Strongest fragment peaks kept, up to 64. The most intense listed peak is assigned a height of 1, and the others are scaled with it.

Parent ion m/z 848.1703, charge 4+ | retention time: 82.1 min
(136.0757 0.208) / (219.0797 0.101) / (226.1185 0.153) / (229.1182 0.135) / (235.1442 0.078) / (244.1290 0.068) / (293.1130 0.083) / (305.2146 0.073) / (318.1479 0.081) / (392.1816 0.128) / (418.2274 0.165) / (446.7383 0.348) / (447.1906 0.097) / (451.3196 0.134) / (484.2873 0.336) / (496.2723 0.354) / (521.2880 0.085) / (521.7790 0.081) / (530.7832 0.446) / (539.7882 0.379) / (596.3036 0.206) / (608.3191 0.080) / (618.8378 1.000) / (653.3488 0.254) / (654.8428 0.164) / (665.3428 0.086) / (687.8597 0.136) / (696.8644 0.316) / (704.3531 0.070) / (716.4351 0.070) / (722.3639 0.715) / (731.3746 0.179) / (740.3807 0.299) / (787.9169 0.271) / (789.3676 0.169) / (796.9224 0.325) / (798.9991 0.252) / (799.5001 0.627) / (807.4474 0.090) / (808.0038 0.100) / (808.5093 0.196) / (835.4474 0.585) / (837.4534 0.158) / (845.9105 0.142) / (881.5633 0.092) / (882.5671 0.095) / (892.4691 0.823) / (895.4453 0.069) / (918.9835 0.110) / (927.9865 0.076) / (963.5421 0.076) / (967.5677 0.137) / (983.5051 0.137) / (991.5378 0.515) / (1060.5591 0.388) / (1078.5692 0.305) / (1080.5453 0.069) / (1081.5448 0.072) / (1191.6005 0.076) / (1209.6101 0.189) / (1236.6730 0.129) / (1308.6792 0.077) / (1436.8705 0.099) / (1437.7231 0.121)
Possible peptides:
1) (+304.21)-SESGGLGVSMVEYVLSSS(+79.97)PGDSC(+57.02)LRK(+304.21) (98%)
Monoisotopic mass: 3388.6541 Da
Precursor mass error: -0.6 ppm
Explained intensity: 64%
Protein: Pumilio homolog 1 (PUM1, Q14671)
Position in protein: 212-237
Species: Homo sapiens
Annotation:
| m/z | ion |
|---|---|
| 451.3196 | y1 |
| 967.5677 | y5 |
| 484.2873 | y5²⁺ |
| 1236.6730 | y8 |
| 618.8378 | y8²⁺ |
| 789.3676 | y11²⁺ |
| 845.9105 | y12²⁺ |
| 895.4453 | y13²⁺ |
| 521.2880 | b2 |
| 608.3191 | b3 |
| 665.3428 | b4 |
| 722.3639 | b5 |
| 835.4474 | b6 |
| 892.4691 | b7 |
| 991.5378 | b8 |
| 1078.5692 | b9 |
| 1209.6101 | b10 |
| 1308.6792 | b11 |
| 1437.7231 | b12 |
| 653.3488 | y9-H3PO4²⁺ |
| 696.8644 | y10-H3PO4²⁺ |
| 740.3807 | y11-H3PO4²⁺ |
| 796.9224 | y12-H3PO4²⁺ |
| 927.9865 | y14-H3PO4²⁺ |
| 704.3531 | b5-H2O |
| 1060.5591 | b9-H2O |
| 1191.6005 | b10-H2O |
| 807.4474 | a6 |
| 963.5421 | a8 |
| 219.0797 | internal SM |
| 226.1185 | internal GVS-H2O |
| 229.1182 | internal VE |
| 244.1290 | internal GVS |
| 293.1130 | internal EY |
| 318.1479 | internal VSM |
| 392.1816 | internal VEY |
| 447.1906 | internal SMVE |
| 136.0757 | Imm-Y |
| 305.2146 | tag ion |

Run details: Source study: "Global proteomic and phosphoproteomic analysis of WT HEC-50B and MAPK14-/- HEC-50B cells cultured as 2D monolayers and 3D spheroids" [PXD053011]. The sample analysed here came from Homo sapiens. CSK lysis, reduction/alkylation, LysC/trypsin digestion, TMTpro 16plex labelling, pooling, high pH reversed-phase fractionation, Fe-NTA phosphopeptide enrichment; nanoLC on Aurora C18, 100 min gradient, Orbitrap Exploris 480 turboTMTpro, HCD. The sample: strain: HEC-50B; material: cells; time: 12 days culture; extract: phosphopeptides (Fe-NTA enrichment); mixed conditions: wild type and MAPK14 knockout, 2D monolayer and 3D spheroid; fraction: 1. The peptides result from digestion with trypsin. Which instrument and fragmentation? Orbitrap Exploris 480 and HCD.